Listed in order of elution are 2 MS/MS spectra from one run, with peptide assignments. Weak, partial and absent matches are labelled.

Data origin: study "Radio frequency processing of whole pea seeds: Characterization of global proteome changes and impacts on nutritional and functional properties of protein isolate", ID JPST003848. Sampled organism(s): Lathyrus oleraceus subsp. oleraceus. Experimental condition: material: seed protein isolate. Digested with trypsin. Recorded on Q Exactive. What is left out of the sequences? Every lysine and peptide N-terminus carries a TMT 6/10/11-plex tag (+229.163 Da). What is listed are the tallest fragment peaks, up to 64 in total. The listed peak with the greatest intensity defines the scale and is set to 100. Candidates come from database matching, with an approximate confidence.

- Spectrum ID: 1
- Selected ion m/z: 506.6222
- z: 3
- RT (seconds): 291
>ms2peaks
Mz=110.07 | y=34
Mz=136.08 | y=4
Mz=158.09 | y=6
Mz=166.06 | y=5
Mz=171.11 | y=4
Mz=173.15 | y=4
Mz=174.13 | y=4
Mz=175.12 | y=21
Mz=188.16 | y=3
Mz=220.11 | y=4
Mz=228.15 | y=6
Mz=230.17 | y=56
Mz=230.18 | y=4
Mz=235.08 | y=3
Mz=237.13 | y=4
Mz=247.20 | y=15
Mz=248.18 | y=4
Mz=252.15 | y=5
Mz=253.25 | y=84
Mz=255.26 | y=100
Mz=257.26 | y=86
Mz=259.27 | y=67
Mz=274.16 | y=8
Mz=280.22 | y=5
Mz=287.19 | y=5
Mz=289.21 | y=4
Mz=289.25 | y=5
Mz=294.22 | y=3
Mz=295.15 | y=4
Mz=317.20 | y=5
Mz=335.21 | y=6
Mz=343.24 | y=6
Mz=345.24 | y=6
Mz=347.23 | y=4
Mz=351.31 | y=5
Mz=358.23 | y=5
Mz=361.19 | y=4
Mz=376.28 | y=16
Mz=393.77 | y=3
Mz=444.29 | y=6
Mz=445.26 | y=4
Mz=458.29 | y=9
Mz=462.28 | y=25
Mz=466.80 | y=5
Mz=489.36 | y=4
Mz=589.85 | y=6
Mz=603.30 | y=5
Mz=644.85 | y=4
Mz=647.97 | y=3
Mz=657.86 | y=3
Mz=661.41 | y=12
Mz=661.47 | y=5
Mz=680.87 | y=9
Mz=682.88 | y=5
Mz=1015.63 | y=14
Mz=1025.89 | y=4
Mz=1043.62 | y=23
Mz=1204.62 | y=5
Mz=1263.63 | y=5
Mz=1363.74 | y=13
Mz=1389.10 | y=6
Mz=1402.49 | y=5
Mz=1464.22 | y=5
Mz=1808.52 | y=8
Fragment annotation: y1 = 175.12 | y4 = 603.30 | b1^2 = 294.22 | b3^2 = 393.77 | b4^2 = 458.29 | b5 = 1043.62 | y1-NH3 = 158.09 | y2-NH3 = 295.15 | a5 = 1015.63 | imm H = 110.07 | imm Y = 136.08 | tag ion = 230.17
Candidate sequences:
  KQAEQYHR: 0.60

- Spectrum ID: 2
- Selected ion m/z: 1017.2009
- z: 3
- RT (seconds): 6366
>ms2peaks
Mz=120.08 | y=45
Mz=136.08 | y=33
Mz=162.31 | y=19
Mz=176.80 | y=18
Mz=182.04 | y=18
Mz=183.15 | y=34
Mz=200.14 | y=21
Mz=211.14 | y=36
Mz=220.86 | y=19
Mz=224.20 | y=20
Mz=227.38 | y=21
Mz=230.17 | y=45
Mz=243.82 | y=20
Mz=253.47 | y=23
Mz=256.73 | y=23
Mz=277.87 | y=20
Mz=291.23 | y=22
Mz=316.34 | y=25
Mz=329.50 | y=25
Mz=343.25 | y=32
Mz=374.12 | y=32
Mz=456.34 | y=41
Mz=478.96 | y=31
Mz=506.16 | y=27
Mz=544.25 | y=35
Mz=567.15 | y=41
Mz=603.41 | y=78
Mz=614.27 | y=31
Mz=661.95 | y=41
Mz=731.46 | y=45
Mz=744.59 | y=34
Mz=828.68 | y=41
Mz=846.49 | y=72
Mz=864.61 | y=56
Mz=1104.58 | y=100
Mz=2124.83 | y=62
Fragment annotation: b1 = 343.25 | b2 = 456.34 | b3 = 603.41 | b4 = 731.46 | b5 = 846.49 | b7 = 1104.58 | internal-DEE = 374.12 | internal-PAFNN = 544.25 | imm F = 120.08 | imm Y = 136.08 | tag ion = 230.17
Candidate sequences:
  ILFQDEEAVAYGDPLIAVSPAFNNIN: 0.60